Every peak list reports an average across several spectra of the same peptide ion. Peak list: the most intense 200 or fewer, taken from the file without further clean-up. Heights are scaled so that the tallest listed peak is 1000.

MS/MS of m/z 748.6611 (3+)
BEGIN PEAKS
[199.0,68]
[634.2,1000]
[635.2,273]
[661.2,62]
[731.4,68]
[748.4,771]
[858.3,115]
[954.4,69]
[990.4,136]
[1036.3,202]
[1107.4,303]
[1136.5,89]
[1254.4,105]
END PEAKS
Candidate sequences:
- KYEQEDQDAFN(+0.98)QLSEQDR | unlikely, 30%
- KYEQEDQDAFNQ(+0.98)LSEQDR | unlikely, 15%
- KYEQEDQDAFNQLSEQ(+0.98)DR | unlikely, 15%
Ion assignments under the best match: 634.2 (y5+); 990.4 (y8+ +N(+0.98)QL); 1036.3 (b8+); 1107.4 (b9+ +A); 1254.4 (b10+ +F); 858.3 (y7-NH3+); 661.2 (b5-NH3+); 635.2 (y5+ isotope)

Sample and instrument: Sample: Zea mays. Precursors were fragmented using HCD. Fragment masses are of low resolution, good to about 0.5 m/z.